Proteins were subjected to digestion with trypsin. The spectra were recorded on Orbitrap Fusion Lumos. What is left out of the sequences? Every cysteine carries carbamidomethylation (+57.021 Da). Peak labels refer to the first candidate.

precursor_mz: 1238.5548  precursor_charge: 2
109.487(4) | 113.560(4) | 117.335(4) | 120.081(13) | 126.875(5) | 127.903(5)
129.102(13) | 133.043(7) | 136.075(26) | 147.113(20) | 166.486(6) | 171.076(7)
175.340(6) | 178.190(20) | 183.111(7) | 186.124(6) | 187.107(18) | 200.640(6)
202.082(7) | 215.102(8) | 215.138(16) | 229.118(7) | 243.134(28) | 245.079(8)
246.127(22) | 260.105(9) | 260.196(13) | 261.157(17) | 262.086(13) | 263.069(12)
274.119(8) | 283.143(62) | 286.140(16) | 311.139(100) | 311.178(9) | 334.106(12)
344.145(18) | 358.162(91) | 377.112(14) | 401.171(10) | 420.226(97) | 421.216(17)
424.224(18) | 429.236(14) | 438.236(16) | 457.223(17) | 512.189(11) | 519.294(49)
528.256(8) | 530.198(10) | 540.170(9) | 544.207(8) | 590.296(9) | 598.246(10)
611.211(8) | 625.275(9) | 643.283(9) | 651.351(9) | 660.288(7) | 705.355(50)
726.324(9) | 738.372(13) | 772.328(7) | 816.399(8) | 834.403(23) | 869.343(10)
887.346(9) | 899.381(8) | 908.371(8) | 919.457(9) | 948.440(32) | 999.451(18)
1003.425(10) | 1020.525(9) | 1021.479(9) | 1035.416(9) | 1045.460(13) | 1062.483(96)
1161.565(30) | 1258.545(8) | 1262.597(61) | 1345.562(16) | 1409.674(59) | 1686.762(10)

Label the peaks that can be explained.
147.113: y1 +K
260.196: y2 +I
420.226: y3 +C
519.294: y4 +V
705.355: y6 +GE
834.403: y7 +E
948.440: y8 +N
1062.483: y9 +N
1161.565: y10 +V
1262.597: y11 +T
1409.674: y12 +F
1686.762: y14 +NY
243.134: b2 +LE
358.162: b3 +D
457.223: b4 +V
643.283: b6 +AD
129.102: y1-H2O
816.399: y7-H2O
1045.460: y9-NH3
625.275: b6-H2O
726.324: b7-CH4SO
772.328: b7-H2O
887.346: b8-NH3
215.138: a2
429.236: a4
187.107: int. DV-CO
215.102: int. DV
229.118: int. EV
246.127: int. CI-CO
260.105: int. VC
262.086: int. M(+15.99)N
263.069: int. DM(+15.99)
274.119: int. CI
283.143: int. YF-CO
286.140: int. DVA
311.139: int. YF
334.106: int. ADM(+15.99)
344.145: int. EDV
377.112: int. DM(+15.99)N
540.170: int. DM(+15.99)NY
120.081: immonium F
133.043: immonium C(cam)
136.075: immonium Y

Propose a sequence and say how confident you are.
LEDVADM(+15.99)NYFTVNNEGEVCIK, probability 99%

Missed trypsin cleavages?
No missed sites.

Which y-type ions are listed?
y1, y2, y3, y4, y6, y7, y8, y9, y10, y11, y12 and y14.

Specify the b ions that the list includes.
b2, b3, b4 and b6.

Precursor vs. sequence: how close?
Theoretical m/z 1238.5540; mass error +0.7 ppm.